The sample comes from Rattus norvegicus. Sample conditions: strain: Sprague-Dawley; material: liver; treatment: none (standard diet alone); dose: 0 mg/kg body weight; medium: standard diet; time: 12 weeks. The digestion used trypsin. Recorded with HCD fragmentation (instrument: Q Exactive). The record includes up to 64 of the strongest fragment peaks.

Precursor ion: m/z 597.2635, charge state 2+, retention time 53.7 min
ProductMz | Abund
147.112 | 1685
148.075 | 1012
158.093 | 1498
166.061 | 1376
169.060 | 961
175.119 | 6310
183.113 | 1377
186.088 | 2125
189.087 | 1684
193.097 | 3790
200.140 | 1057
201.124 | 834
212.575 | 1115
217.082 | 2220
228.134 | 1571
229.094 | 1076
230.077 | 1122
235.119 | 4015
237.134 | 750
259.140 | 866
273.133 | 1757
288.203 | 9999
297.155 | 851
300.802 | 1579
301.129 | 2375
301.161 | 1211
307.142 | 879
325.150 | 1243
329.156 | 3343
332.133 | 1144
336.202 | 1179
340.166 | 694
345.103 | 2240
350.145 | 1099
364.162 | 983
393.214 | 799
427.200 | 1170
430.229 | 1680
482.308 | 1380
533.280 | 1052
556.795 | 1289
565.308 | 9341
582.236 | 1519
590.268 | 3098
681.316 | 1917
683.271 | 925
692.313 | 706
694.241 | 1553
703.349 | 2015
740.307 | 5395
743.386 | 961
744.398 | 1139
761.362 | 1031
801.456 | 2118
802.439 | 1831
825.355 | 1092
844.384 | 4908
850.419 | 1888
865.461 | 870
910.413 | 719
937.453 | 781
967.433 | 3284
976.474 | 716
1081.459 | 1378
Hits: {"DPHYYDDIR": 0.95}
Mods: none | Elemental formula: C53H72N14O18 | Calculated mass: 1192.5149 Da | Matched intensity: 22% | Protein match: Lipolysis-stimulated lipoprotein receptor (Lsr, Q9WU74) | Location: 491-499 | Species: Rattus norvegicus | Neutral mass: 1192.512 Da | Stretches of unproven order: D1-H3, Y5-D7
Annotated peaks: 158.093 y1-17 | 175.119 y1 | 288.203 y2 | 332.133 b3-18 | 350.145 b3 | 681.316 y5 | 844.384 y6
Probable co-eluting peptide: LNGGLGTSMGC(cam)K (2+, m/z 597.78): 147.112 y1 | 228.134 b2 | 307.142 y2 | 364.162 y3 | 582.236 y5 | 740.307 y7 | 910.413 y9 | 967.433 y10